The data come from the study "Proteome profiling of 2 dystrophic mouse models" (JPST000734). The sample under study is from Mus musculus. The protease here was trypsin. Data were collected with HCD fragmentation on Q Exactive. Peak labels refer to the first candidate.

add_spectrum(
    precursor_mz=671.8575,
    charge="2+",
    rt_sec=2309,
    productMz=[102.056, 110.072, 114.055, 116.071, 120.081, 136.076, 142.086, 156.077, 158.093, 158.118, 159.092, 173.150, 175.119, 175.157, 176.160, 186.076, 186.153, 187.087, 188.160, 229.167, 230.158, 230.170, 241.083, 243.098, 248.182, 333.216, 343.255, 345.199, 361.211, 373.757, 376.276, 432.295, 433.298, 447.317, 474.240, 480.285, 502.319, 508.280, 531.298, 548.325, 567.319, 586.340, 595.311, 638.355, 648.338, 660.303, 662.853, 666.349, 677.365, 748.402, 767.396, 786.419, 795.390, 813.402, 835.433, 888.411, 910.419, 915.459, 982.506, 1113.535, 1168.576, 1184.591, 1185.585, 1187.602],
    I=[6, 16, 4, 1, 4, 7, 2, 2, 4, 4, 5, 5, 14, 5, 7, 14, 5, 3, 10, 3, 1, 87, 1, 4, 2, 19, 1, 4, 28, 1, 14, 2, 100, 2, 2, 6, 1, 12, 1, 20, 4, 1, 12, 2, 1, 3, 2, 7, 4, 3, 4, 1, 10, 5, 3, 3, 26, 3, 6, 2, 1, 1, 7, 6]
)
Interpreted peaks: 433.298 is y(2)+ | 230.170 is intact tag | 361.211 is b(1)+ | 910.419 is b(6)+ | 548.325 is y(3)+ | 333.216 is a(1)+ | 376.276 is y(1)+ | 508.280 is b(2)+ | 595.311 is b(3)+ | 795.390 is b(5)+ | 666.349 is b(4)+ | 982.506 is y(7)+ | 102.056 is imm. E | 480.285 is a(2)+ | 567.319 is a(3)+ | 120.081 is imm. F | 677.365 is y(4)+ | 767.396 is a(5)+ | 835.433 is y(6)+ | 748.402 is y(5)+ | 638.355 is a(4)+ | 662.853 is prec-H2O++ | 648.338 is b(4)-H2O+ | 531.298 is y(3)-NH3+
Candidate: [TMT6plex]-MFSAEN[Deamidated]GK[TMT6plex] - very strong
PTMs: a TMT 6/10/11-plex tag on the N-terminus, deamidation on N6 and a TMT 6/10/11-plex tag on K8
Molecular formula: C53[13C]8H97N11[15N]2O18S
Calculated mass: 1341.7004 Da
Mass error: +0.0 ppm
Share of listed intensity explained: 69%
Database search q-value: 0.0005
Precursor neutral mass: 1341.700 Da
Residues whose order the peaks leave open: none